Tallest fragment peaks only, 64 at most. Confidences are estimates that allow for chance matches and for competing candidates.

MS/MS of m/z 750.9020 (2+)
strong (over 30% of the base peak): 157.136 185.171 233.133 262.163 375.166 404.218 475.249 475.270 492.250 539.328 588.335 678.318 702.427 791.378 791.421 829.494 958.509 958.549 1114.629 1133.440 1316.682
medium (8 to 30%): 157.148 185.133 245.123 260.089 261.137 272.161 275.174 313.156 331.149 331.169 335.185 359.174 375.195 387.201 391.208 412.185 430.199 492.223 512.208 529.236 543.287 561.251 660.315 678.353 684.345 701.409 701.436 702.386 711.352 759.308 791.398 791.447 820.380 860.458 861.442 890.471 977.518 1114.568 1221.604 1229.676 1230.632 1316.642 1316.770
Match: AISDGVEQLIAEGAK
Confidence in the match: 99%
Formula: C64H109N17O24; Mass error: +4.2 ppm; Explained intensity: 33%; Bonds covered: 10 of 14; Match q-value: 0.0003; Neutral mass: 1499.789 Da
Peak labels: 958.509 = y9 | 1316.682 = y13 | 475.249 = y5 | 1114.629 = y11 | 157.136 = a2 | 588.335 = y6 | 404.218 = y4 | 829.494 = y8 | 260.089 = internal SDG | 275.174 = y3 | 1229.676 = y12 | 701.409 = y7 | 272.161 = b3 | 387.201 = b4 | 185.133 = b2 | 543.287 = b6
Probably co-isolated: LVPYNPGYQDESVLWTESR (3+, m/z 751.70): 492.250 = y4 | 678.318 = y5 | 791.421 = y6 | 890.471 = y7 | 977.518 = y8

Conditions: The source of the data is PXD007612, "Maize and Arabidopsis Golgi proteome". The study's record names Arabidopsis thaliana and Zea mays. Digestion: trypsin. Instrument of acquisition: TripleTOF 5600.